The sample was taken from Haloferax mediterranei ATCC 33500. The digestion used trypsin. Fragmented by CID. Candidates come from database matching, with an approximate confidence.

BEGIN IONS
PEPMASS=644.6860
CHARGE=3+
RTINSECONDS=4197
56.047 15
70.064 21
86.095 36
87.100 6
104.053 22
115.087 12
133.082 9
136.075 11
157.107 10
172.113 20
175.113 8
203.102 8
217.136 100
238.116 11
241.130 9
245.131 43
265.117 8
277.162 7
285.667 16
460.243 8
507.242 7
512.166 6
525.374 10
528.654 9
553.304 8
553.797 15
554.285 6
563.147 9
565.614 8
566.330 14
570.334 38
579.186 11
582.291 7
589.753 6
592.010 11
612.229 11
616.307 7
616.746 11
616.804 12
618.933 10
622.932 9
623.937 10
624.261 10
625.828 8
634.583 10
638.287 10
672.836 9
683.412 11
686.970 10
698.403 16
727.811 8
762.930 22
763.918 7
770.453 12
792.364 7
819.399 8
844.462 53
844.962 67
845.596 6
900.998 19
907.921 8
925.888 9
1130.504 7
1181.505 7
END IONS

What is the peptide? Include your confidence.
MLYETRPTAVSLPNALR, 0.99

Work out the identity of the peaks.
70.064,immonium P
86.095,immonium L/I
104.053,immonium M
136.075,immonium Y
157.107,y1-H2O+
217.136,a2+
245.131,b2+
277.162,y5-NH3++
285.667,y5++
507.242,internal LYET
553.304,y5-NH3+
570.334,y5+
616.307,b11-H2O++
616.804,b11-NH3++
638.287,b5+
683.412,y6+
698.403,y13++
762.930,y14++
770.453,y7+
844.462,y15++
844.962,y15++ isotope
900.998,y16++

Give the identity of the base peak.
At m/z 217.136 the ion is a2+, which denotes the first 2 residues (ML), charge 1+, minus CO.